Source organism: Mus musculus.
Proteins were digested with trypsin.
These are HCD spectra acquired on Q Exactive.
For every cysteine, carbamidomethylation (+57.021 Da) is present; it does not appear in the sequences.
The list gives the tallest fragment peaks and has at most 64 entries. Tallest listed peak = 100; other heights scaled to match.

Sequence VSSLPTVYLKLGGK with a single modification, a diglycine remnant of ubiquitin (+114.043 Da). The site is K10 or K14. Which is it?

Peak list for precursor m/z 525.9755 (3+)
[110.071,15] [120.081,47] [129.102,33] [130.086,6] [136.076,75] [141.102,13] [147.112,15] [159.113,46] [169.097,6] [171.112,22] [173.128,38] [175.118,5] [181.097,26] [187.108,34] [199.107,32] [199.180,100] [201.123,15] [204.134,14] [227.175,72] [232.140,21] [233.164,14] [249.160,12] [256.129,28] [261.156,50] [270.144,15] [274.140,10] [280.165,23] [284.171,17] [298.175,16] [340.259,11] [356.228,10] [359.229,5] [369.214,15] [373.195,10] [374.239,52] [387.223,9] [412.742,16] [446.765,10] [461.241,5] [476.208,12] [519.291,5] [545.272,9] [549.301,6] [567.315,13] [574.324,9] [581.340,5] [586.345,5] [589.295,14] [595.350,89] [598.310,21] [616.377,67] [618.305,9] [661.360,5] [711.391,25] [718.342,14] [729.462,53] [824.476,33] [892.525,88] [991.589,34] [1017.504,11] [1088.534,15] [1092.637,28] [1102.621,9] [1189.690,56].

A fit to y1 at 147.112, y2 at 204.134 and y4 at 374.239 is obtained with K10 and not with K14. It sits on K10: VSSLPTVYLK(gg)LGGK.

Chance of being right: 99%
Explained peaks: 147.11 y1 +K, 204.13 y2 +G, 261.16 y3 +G, 374.24 y4 +L, 616.38 y5 +K(gg), 729.46 y6 +L, 892.53 y7 +Y, 446.77 y7^2, 991.59 y8 +V, 1092.64 y9 +T, 1189.69 y10 +P, 595.35 y10^2, 187.11 b2 +VS, 274.14 b3 +S, 387.22 b4 +L, 129.10 y1-H2O, 130.09 y1-NH3, 356.23 y4-H2O, 586.35 y10-H2O^2, 169.10 b2-H2O, 256.13 b3-H2O, 369.21 b4-H2O, 567.32 b6-H2O, 159.11 a2, 359.23 a4, 171.11 int LG, 173.13 int SL-CO, 181.10 int PT-H2O, 199.11 int PT, 201.12 int SL, 280.17 int SLP-H2O, 298.18 int SLP, 461.24 int PTVY, 519.29 int YLK(gg), 574.32 int PTVYL, 136.08 imm(Y)